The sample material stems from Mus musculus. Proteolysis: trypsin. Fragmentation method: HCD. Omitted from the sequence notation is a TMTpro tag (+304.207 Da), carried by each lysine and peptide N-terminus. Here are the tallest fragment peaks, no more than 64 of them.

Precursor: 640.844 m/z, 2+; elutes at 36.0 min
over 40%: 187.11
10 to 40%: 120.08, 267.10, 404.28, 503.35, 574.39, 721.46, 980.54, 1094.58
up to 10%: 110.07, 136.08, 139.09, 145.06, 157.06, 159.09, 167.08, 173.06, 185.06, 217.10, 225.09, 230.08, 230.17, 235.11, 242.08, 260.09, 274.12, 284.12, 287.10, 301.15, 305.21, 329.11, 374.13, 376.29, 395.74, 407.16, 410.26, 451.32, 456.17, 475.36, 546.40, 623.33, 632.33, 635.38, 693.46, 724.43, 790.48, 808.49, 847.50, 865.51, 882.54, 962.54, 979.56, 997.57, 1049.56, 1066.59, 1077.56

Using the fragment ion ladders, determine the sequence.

Precursor: m/z 640.844; charge: 2+; neutral mass: 1279.673 Da.

In the b series, reading runs from the N-terminus and begins at a proton (1.007):
b1 404.28: +403.27 = V with the terminal +304.21
b2 503.35: +99.07 = V
b3 574.39: +71.04 = A
b4 721.46: +147.07 = F
b5 808.49: +87.03 = S
b6 865.51: +57.02 = G
b7 980.54: +115.03 = D
b8 1094.58: +114.04 = N
The last b ion falls 168.09 short of MH+ minus water, which corresponds to possibly A + P (order not shown)

These steps get as far as VVAFSGDN{168.09}, leaving the gaps open.

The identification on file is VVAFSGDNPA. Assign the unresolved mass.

PA accounts for the 168.09 gap (calc. 168.090).
Peptide mass: 1279.673 Da (calculated).

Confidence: 99%
Peak labels:
m/z 187.11: y2+
m/z 574.39: b3+
m/z 503.35: b2+
m/z 721.46: b4+
m/z 980.54: b7+
m/z 404.28: b1+
m/z 120.08: imm. F
m/z 1094.58: b8+
m/z 808.49: b5+
m/z 376.29: a1+
m/z 693.46: a4+
m/z 1077.56: b8-NH3+
m/z 632.33: precursor-NH3++
m/z 865.51: b6+
m/z 1066.59: a8+
m/z 260.09: internal SGD
m/z 374.13: internal SGDN
m/z 284.12: y3-NH3+
m/z 230.08: internal DN
m/z 790.48: b5-H2O+
m/z 301.15: y3+
m/z 305.21: cleaved tag
m/z 847.50: b6-H2O+
m/z 173.06: internal GD
m/z 145.06: internal SG
m/z 217.10: internal FS-H2O
m/z 287.10: internal GDN
m/z 242.08: internal SGD-H2O
m/z 546.40: a3+
m/z 407.16: internal FSGD
m/z 235.11: internal FS
m/z 475.36: a2+
m/z 456.17: y5-NH3+
m/z 962.54: b7-H2O+